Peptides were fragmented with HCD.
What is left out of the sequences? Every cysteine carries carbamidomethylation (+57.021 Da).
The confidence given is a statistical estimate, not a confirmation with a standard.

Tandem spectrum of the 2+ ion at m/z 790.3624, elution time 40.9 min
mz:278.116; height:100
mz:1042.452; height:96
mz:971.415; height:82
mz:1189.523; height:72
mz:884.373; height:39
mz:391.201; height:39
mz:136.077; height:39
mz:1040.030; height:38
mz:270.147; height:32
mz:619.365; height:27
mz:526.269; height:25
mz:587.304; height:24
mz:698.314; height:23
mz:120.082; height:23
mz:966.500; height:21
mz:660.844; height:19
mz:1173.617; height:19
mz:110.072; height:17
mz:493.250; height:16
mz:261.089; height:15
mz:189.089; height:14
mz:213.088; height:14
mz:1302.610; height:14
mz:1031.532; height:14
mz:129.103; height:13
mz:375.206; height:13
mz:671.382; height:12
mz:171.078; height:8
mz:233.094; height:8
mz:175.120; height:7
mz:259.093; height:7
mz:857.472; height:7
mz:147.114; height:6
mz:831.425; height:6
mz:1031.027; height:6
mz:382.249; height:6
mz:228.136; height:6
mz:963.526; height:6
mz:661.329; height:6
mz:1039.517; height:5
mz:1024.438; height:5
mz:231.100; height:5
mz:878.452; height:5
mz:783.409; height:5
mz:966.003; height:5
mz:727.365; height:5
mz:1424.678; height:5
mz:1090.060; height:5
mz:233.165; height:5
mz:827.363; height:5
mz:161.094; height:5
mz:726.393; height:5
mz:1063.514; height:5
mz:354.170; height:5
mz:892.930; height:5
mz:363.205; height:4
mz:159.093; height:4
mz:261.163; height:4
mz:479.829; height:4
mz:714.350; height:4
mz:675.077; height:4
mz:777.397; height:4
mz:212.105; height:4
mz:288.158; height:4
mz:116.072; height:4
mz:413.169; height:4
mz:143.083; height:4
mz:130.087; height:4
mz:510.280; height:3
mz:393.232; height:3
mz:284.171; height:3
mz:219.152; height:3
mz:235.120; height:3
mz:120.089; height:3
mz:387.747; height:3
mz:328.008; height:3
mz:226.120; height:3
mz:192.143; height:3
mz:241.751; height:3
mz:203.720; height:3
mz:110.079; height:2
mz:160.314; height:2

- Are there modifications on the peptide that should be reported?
  No reportable modification.

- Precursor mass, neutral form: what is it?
  1578.710 Da, from (m/z − 1.00728) × 2.

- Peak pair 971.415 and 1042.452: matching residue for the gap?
  A difference of 71.037 is observed; it matches alanine (A), residue mass 71.037.

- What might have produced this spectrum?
  YNLFASGEGDYSTR (confident, 99%)

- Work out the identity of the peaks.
  175.120: y1
363.205: y3
526.269: y4
698.314: y6
827.363: y7
884.373: y8
971.415: y9
1042.452: y10
1189.523: y11
1302.610: y12
278.116: b2
391.201: b3
1024.438: y10-H2O
261.089: b2-NH3
161.094: internal-ST-CO
171.078: internal-ST-H2O
189.089: internal-ST
228.136: internal-NL
233.165: internal-LF-CO
261.163: internal-LF
375.206: internal-NLF
120.082: F immonium
136.077: Y immonium